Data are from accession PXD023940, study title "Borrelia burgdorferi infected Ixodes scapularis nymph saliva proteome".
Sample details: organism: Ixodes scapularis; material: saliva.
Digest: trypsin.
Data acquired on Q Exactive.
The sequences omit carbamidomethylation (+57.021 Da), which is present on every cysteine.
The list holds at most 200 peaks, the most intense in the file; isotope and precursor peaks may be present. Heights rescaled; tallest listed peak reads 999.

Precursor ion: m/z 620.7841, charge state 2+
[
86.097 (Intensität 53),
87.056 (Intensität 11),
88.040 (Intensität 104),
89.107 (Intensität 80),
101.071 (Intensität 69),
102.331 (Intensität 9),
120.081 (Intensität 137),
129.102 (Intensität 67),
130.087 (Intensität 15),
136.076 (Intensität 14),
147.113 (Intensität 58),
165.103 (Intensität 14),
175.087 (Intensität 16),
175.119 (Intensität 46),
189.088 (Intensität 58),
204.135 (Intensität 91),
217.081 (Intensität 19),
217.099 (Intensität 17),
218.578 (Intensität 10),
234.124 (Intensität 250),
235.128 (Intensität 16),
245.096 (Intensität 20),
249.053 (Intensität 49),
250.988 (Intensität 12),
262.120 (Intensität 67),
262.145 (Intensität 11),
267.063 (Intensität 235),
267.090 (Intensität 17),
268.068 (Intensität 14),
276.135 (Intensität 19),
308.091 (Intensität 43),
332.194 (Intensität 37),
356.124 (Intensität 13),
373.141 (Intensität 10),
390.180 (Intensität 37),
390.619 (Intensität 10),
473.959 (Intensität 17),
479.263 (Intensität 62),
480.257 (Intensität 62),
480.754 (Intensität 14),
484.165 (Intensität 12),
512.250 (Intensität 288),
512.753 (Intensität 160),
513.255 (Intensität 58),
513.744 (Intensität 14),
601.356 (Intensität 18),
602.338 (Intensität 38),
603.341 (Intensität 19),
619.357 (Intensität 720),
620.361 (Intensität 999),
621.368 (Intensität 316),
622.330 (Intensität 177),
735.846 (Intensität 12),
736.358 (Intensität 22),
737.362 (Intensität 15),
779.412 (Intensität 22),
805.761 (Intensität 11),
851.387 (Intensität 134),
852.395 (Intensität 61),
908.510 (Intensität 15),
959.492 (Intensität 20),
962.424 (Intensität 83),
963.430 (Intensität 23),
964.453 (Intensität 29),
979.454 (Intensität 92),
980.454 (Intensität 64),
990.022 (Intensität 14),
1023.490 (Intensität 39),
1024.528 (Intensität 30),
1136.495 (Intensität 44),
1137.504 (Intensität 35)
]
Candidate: NFQDEQFQGK
P(correct): 0.99
Alternatives: none close
PTMs: none
Molecular formula: C54H77N15O19
Monoisotopic mass: 1239.5520 Da
From protein: Lipocalin 2 (LCN2, G1TRW8)
Observed mass: 1239.554 Da
Ions assigned:
- a1, 87.06
- imm(D), 88.04
- imm(Q), 101.07
- imm(F), 120.08
- y1-18, 129.10
- y1-17, 130.09
- y1, 147.11
- y2, 204.14
- a2, 234.12
- a2 isotope, 235.13
- b2-17, 245.10
- b2, 262.12
- y3, 332.19
- b3, 390.18
- y4, 479.26
- y6, 736.36
- y6 isotope, 737.36
- y7, 851.39
- y7 isotope, 852.40
- y8-17, 962.42
- y8-17 isotope, 963.43
- y8, 979.45
- y8 isotope, 980.45